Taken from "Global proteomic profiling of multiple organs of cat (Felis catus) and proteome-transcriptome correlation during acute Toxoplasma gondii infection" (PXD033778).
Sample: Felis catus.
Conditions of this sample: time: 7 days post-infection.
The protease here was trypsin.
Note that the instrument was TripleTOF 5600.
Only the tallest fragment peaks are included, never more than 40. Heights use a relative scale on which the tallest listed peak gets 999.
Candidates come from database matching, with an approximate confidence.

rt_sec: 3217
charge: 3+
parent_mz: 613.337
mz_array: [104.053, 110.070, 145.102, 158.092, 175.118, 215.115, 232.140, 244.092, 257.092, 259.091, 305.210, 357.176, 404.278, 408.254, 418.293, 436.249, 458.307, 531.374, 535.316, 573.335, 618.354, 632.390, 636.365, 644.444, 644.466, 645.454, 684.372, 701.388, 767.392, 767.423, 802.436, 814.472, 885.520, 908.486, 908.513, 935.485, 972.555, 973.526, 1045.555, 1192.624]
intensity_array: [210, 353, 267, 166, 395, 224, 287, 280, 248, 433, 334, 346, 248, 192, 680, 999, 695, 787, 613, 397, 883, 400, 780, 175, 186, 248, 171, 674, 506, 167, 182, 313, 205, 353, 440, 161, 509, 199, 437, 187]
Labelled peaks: 175.118 (y1 +R); 232.140 (y2 +G); 458.307 (y4 +LI); 573.335 (y5 +D); 701.388 (y6 +Q); 814.472 (y7 +L); 885.520 (y8 +A); 972.555 (y9 +S); 436.249 (b1 +[iTRAQ8plex]-M); 535.316 (b2 +V); 636.365 (b3 +T); 767.423 (b4 +M); 158.092 (y1-NH3); 215.115 (y2-NH3); 684.372 (y6-NH3); 618.354 (b3-H2O); 935.485 (b6-H2O); 408.254 (a1); 244.092 (internal QD); 357.176 (internal LQD); 104.053 (imm(M)); 305.210 (tag ion)
Call: [iTRAQ8plex]-MVTMVSALQDLIGR - secure
Backbone bonds with an ion: 12 of 13 | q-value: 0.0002 | Source protein: CDK5 regulatory subunit associated protein 3 (CDK5RAP3, A0ABI8AJ81) | Position in protein: 396-409 | Order not fixed by the main ion series: none